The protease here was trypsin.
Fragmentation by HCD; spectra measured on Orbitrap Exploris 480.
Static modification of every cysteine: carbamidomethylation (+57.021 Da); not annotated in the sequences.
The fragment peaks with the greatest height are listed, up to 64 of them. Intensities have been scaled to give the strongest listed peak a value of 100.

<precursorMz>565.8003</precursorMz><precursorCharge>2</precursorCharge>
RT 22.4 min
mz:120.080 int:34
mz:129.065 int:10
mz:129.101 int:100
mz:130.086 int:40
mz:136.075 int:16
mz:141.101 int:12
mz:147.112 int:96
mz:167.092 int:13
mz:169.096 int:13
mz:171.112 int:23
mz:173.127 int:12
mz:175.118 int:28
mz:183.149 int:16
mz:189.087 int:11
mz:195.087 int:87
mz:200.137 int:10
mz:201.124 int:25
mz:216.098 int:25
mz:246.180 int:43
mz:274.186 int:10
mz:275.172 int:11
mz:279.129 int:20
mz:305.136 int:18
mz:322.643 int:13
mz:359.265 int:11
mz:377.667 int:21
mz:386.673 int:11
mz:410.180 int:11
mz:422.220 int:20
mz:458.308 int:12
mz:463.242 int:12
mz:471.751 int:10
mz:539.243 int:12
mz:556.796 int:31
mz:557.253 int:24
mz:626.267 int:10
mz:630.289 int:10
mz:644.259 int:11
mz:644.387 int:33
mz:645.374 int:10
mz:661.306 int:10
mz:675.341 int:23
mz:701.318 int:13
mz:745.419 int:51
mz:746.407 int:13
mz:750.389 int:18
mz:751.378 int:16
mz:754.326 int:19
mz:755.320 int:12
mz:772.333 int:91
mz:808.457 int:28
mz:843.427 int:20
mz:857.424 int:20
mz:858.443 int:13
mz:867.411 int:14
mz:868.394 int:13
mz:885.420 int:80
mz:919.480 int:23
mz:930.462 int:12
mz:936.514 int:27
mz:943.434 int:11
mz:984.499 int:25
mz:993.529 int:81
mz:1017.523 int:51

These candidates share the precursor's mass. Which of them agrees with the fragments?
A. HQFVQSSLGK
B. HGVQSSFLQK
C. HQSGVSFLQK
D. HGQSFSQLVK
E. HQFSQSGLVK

The answer is D.

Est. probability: 99%
Peak assignments: 120.08 = imm F, 129.10 = y_1-H2O, 130.09 = y_1-NH3, 147.11 = y_1, 167.09 = a_2, 195.09 = b_2, 216.10 = int. QS, 246.18 = y_2, 279.13 = b_5++, 305.14 = b_3-H2O, 322.64 = b_6++, 359.27 = y_3, 377.67 = b_7-H2O++, 386.67 = b_7++, 410.18 = b_4, 539.24 = b_5-H2O, 556.80 = precursor-H2O++, 557.25 = b_5, 626.27 = b_6-H2O, 754.33 = b_7-H2O, 755.32 = b_7-NH3, 772.33 = b_7, 808.46 = y_7, 857.42 = a_8, 867.41 = b_8-H2O, 868.39 = b_8-NH3, 885.42 = b_8, 919.48 = y_8-NH3, 936.51 = y_8, 984.50 = b_9, 993.53 = y_9